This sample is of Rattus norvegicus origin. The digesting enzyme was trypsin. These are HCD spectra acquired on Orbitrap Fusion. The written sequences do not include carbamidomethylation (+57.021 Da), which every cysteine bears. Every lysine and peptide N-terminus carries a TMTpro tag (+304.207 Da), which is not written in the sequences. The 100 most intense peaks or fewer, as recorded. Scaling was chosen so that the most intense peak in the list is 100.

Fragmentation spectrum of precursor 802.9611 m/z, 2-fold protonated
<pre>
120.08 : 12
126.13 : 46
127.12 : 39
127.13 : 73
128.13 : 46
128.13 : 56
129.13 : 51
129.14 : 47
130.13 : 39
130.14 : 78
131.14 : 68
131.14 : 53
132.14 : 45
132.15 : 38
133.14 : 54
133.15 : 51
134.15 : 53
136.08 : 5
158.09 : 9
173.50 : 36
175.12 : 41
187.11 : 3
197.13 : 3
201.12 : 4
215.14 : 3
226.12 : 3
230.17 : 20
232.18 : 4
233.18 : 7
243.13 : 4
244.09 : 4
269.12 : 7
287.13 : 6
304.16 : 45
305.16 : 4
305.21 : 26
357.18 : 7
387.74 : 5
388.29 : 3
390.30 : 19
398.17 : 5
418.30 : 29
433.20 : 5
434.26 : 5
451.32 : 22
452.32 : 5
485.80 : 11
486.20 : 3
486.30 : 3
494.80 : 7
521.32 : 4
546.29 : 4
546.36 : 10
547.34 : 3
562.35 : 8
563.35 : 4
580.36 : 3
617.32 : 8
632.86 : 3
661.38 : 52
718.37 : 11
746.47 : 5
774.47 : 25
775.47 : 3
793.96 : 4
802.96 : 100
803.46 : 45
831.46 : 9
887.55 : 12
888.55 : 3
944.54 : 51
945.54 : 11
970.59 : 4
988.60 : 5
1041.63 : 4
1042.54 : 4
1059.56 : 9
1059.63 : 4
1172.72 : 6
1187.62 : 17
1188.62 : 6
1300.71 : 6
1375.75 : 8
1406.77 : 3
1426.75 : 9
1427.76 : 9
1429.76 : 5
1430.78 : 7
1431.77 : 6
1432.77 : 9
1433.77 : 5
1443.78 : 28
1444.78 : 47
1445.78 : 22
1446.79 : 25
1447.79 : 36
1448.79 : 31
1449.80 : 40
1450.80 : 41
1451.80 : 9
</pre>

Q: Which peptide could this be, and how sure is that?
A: LQDIITALEER - 99%

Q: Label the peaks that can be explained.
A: 126.13 is reporter ion, 127.12 is reporter ion, 127.13 is reporter ion, 128.13 is reporter ion, 128.13 is reporter ion, 129.13 is reporter ion, 129.14 is reporter ion, 130.13 is reporter ion, 130.14 is reporter ion, 131.14 is reporter ion, 131.14 is reporter ion, 132.14 is reporter ion, 132.15 is reporter ion, 133.14 is reporter ion, 133.15 is reporter ion, 134.15 is reporter ion, 158.09 is y1-17, 175.12 is y1, 197.13 is int(IT-18), 215.14 is int(IT), 243.13 is int(LE), 244.09 is int(QD), 287.13 is y2-17, 304.16 is y2, 305.16 is y2 M+1, 305.21 is tag ion, 357.18 is int(QDI), 390.30 is a1, 418.30 is b1, 433.20 is y3, 546.29 is y4, 546.36 is b2, 617.32 is y5, 661.38 is b3, 718.37 is y6, 746.47 is a4, 774.47 is b4, 775.47 is b4 M+1, 793.96 is prec-18^2+, 802.96 is prec^2+, 803.46 is prec^2+ M+1, 831.46 is y7, 887.55 is b5, 888.55 is b5 M+1, 944.54 is y8, 945.54 is y8 M+1, 970.59 is b6-18, 988.60 is b6, 1041.63 is b7-18, 1042.54 is y9-17, 1059.56 is y9, 1059.63 is b7, 1172.72 is b8, 1187.62 is y10, 1188.62 is y10 M+1

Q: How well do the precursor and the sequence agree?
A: Calc. m/z 802.9626, error -1.8 ppm.

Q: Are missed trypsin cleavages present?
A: Zero missed sites.

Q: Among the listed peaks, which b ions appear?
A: b1, b2, b3, b4, b5, b6, b7 and b8.